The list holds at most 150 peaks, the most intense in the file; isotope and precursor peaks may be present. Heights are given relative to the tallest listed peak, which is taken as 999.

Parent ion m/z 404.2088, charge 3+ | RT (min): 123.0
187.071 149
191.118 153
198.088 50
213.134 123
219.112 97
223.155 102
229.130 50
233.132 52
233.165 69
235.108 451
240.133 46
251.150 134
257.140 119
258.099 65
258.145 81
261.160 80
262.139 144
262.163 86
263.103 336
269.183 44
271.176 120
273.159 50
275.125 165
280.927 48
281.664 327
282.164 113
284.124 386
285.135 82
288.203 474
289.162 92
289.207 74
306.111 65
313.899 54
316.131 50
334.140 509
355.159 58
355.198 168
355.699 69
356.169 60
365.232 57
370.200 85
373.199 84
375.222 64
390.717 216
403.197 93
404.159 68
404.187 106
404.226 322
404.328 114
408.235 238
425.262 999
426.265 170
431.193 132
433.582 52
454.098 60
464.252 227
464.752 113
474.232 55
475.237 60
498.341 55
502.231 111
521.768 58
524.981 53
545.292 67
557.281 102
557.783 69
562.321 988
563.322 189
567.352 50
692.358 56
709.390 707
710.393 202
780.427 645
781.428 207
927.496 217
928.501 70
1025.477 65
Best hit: PADFAFHHLR (confidence 99%)
Molecular formula: C57H79N17O13 | Theoretical neutral mass: 1209.6043 Da | Share of listed intensity explained: 80% | Bonds covered: 8 of 9 | Measured neutral mass: 1209.605 Da | Specificity: one end was not made by the enzyme | Residues whose order the peaks leave open: L9-R10
Peak labels: 288.203 (y2) | 425.262 (y3) | 213.134 (y3^2) | 562.321 (y4) | 281.664 (y4^2) | 709.390 (y5) | 355.198 (y5^2) | 780.427 (y6) | 390.717 (y6^2) | 927.496 (y7) | 464.252 (y7^2) | 521.768 (y8^2) | 557.281 (y9^2) | 284.124 (b3) | 431.193 (b4) | 502.231 (b5) | 271.176 (y2-NH3) | 408.235 (y3-NH3) | 545.292 (y4-NH3) | 692.358 (y5-NH3) | 403.197 (a4) | 474.232 (a5) | 187.071 (internal-AD) | 191.118 (internal-FA-CO) | 219.112 (internal-FA) | 223.155 (internal-HL-CO) | 235.108 (internal-DF-CO) | 251.150 (internal-HL) | 257.140 (internal-FH-CO) | 263.103 (internal-DF) | 275.125 (internal-HH) | 285.135 (internal-FH) | 334.140 (internal-ADF) | 356.169 (internal-AFH) | 282.164 (y4^2 M+1) | 289.207 (y2 M+1) | 355.699 (y5^2 M+1) | 426.265 (y3 M+1) | 464.752 (y7^2 M+1) | 557.783 (y9^2 M+1) | 563.322 (y4 M+1) | 710.393 (y5 M+1) | 781.428 (y6 M+1) | 928.501 (y7 M+1)

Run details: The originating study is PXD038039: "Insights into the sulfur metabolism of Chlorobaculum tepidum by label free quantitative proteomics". Sample origin: Chlorobaculum tepidum TLS. Experimental condition: material: whole cell lysate; time: 40 hours post incubation. Digest: trypsin. Fragmentation type: HCD.